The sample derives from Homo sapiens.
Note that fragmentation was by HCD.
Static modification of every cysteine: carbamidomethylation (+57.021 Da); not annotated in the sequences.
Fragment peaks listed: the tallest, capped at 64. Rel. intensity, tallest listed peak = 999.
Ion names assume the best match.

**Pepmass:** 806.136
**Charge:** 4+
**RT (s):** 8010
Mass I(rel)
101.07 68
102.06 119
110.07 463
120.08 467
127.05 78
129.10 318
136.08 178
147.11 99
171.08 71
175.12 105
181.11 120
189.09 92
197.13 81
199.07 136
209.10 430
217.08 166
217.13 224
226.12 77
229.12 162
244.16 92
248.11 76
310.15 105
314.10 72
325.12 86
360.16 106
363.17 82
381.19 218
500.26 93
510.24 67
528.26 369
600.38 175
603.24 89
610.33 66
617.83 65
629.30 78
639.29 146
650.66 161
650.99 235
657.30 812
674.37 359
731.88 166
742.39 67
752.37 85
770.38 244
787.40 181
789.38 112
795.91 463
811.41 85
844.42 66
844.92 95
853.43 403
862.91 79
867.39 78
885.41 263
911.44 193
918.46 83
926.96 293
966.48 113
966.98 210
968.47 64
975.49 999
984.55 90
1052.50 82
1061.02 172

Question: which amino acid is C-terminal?
Lysine, i.e. K.

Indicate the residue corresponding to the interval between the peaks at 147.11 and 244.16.
With a residue mass of 97.05, proline (P) matches the gap of 97.05.

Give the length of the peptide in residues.
Peptide length = 28 residues.

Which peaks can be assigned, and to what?
147.11  y1 +K
244.16  y2 +P
600.38  y5 +LRS
617.83  y10++
674.37  y11++ +I
795.91  y13++ +QD
853.43  y14++ +D
926.96  y15++ +F
975.49  y16++ +P
650.66  y16+++
1061.02  y18++ +GN
209.10  b2 +HA
310.15  b3 +T
381.19  b4 +A
528.26  b5 +F
657.30  b6 +E
770.38  b7 +L
885.41  b8 +D
129.10  y1-H2O
787.40  y13-NH3++
844.42  y14-H2O++
844.92  y14-NH3++
966.48  y16-H2O++
966.98  y16-NH3++
1052.50  y18-NH3++
510.24  b5-H2O
639.29  b6-H2O
752.37  b7-H2O
867.39  b8-H2O
181.11  a2
500.26  a5
629.30  a6
189.09  int DT-CO
199.07  int DT-H2O
217.08  int DT
229.12  int LD
360.16  int PFD
603.24  int PFDQD
101.07  imm(Q)
102.06  imm(E)
110.07  imm(H)
120.08  imm(F)
136.08  imm(Y)
650.99  y16+++ 13C

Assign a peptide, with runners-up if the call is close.
1. HATAFELDTDGNPFDQDIYGREELRSPK (confidence 0.99)

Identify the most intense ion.
The peak at m/z 975.49 is y16++: the last 16 residues (PFDQDIYGREELRSPK), charge 2+.

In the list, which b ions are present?
b2, b3, b4, b5, b6, b7 and b8.

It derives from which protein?
Serpin H1 (SERPINH1, P50454), residues 353 to 380.

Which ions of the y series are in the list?
y1, y2, y5, y10, y11, y13, y14, y15, y16 and y18.